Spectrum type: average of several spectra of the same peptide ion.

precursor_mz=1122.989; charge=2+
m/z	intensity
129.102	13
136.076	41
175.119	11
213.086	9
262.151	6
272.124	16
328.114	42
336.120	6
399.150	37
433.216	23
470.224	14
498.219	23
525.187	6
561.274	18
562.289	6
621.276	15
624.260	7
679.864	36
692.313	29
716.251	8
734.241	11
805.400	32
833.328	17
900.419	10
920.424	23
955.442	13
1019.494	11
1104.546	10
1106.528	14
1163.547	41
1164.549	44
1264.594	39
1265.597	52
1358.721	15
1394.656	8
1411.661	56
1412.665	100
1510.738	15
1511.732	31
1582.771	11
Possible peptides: {"GDYPDDAVFTGSVDIMQGN[+0.9840]SR": "75%", "GDYPDDAVFTGSVDIMQ[+0.9840]GNSR": "15%"}
Source protein: LPS-assembly protein LptD (lptD, P31554)
Location: 61-81
Protein's organism: Escherichia coli
What each peak is (first sequence): 1412.665 -> y13; 1265.597 -> y12; 1164.549 -> y11; 328.114 -> internal PDD; 136.076 -> immonium Y; 399.150 -> internal PDDA; 1511.732 -> y14; 498.219 -> internal PDDAV; 433.216 -> internal DAVF; 833.328 -> b8; 955.442 -> y18++; 175.119 -> y1; 1582.771 -> y15; 734.241 -> b7; 1394.656 -> y13-H2O; 716.251 -> b7-H2O; 336.120 -> b3; 262.151 -> y2

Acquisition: Sampled organism(s): Escherichia coli. Which fragmentation method? HCD.